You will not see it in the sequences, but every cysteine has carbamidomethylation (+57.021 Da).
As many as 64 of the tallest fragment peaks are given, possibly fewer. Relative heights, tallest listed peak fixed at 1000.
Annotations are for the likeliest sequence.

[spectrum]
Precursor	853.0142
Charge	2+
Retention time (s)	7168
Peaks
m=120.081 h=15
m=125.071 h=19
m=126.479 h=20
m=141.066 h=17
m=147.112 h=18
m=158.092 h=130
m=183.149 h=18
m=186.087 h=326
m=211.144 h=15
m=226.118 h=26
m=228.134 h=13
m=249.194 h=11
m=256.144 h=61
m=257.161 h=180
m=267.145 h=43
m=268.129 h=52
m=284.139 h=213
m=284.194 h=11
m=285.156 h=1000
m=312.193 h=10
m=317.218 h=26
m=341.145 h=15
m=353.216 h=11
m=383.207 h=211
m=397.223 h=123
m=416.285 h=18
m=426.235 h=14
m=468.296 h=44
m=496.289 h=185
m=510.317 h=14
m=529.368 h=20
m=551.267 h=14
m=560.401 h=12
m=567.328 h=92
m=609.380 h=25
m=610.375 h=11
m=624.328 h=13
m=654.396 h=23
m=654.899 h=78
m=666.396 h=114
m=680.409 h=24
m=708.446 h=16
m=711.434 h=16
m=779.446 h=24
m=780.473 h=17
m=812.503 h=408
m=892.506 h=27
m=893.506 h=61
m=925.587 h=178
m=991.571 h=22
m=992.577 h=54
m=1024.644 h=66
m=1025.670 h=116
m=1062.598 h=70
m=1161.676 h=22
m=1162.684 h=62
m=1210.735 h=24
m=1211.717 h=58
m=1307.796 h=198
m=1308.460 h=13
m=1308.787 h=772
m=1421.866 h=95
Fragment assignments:
m/z 285.156: b3
m/z 812.503: y7
m/z 186.087: b2
m/z 284.139: internal-PW
m/z 383.207: internal-PWV
m/z 1307.796: y11
m/z 496.289: internal-VLPW
m/z 257.161: a3
m/z 925.587: y8
m/z 158.092: a2
m/z 397.223: internal-LPW
m/z 666.396: internal-PWLVAV
m/z 567.328: internal-PWLVA
m/z 1024.644: y9
m/z 256.144: internal-PW-CO
m/z 268.129: b3-NH3
m/z 267.145: b3-H2O
m/z 317.218: y3
m/z 1210.735: y10
m/z 654.396: y11 2+
m/z 529.368: y5
m/z 416.285: y4
m/z 183.149: internal-LP-CO
m/z 147.112: y1
m/z 211.144: internal-LP
m/z 284.194: internal-AVL
Best hit: NAVLPWVLPWLVAVK [99%]
Precursor error: +0.7 ppm | Backbone bonds with an ion: 11 of 14 | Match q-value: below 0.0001 | Protein: FAD-binding domain-containing protein (SMACR_02762, A0A8S8ZFP4)

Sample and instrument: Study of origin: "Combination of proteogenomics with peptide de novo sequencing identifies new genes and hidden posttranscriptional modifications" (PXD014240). Sample origin: Sordaria macrospora. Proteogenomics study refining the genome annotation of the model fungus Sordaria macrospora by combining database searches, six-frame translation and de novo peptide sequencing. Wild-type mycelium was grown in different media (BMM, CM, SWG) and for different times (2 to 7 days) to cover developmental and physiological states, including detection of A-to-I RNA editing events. Experimental condition: strain: R19027 (wild type); genotype: wild type; genome: PRJNA391581; material: mycelium; time: 7 days; medium: BMM liquid medium; method: trypsin digestion, pH 8. The proteins were cleaved with trypsin.